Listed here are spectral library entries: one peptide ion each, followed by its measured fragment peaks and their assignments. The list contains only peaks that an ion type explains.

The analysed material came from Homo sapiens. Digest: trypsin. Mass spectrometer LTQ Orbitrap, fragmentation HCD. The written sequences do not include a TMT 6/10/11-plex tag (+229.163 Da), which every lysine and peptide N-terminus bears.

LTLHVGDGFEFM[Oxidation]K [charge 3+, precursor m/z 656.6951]
110.07  1000 "imm(H)"
120.08  160 "imm(F)"
230.17  284 "whole tag"
315.26  61 "a1"
343.25  120 "b1"
347.73  307 "b4(2+)"
376.28  175 "y1"
397.26  45 "b5(2+)"
425.77  31 "b6(2+)"
444.30  274 "b2"
459.31  166 "y2-64"
483.29  104 "b7(2+)"
511.80  103 "b8(2+)"
529.39  86 "a3"
539.38  67 "b3-18"
557.39  640 "b3"
606.38  160 "y3-64"
649.85  30 "b10(2+)"
666.45  77 "a4"
670.38  33 "y3"
694.45  166 "b4"
735.42  108 "y4-64"
939.52  51 "y6-64"
1111.56  57 "y8-64"
Confidence in the match: 99%

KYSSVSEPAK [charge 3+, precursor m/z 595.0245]
136.08  109 "imm(Y)"
230.17  1000 "whole tag"
272.69  130 "y3(2+)"
294.22  75 "b1(2+)"
376.28  477 "y1"
419.27  204 "b3(2+)"
447.31  321 "y2"
462.78  384 "b4(2+)"
512.32  185 "b5(2+)"
544.37  759 "y3"
555.83  237 "b6(2+)"
587.43  122 "b1"
620.35  153 "b7(2+)"
668.88  74 "b8(2+)"
673.41  86 "y4"
760.44  172 "y5"
924.55  90 "b4"
1110.66  83 "b6"
1239.70  91 "b7"
Confidence in the match: 99%